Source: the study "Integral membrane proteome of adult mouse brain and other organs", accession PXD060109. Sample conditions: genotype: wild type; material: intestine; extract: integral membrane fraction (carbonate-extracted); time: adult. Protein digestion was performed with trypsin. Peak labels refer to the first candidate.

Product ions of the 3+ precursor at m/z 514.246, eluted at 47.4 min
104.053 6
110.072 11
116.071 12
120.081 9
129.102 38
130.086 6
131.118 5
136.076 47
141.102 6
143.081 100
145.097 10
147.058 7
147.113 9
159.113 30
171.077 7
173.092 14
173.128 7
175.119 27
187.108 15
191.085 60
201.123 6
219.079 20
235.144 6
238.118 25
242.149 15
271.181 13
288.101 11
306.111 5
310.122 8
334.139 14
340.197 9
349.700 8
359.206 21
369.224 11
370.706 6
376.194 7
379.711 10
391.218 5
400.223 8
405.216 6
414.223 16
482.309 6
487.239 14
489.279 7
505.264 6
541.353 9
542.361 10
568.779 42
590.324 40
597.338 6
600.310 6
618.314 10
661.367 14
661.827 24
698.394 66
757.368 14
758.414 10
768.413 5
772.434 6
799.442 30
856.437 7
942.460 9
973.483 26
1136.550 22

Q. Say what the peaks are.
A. y1 +R = 175.119, y3 +PS = 359.206, y6 +PNK = 698.394, y6 2+ = 349.700, y7 +T = 799.442, y7 2+ = 400.223, y8 +C(pam) = 973.483, y9 +Y = 1136.550, y9 2+ = 568.779, y10 2+ +V = 618.314, y11 2+ +S = 661.827, b2 +SM = 219.079, b3 +S = 306.111, y4-H2O 2+ = 235.144, y7-H2O 2+ = 391.218, b3-H2O = 288.101, a2 = 191.085, internal SV-CO = 159.113, internal SV = 187.108, internal PNK = 340.197, Imm-M = 104.053, Imm-Y = 136.076

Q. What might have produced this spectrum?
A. SMSVYC(pam)TPNKPSR
Certainty: high, 90%

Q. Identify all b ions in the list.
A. b2 and b3.

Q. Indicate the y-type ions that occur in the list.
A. y1, y3, y6, y7, y8, y9, y10 and y11.

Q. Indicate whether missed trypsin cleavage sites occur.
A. No missed sites.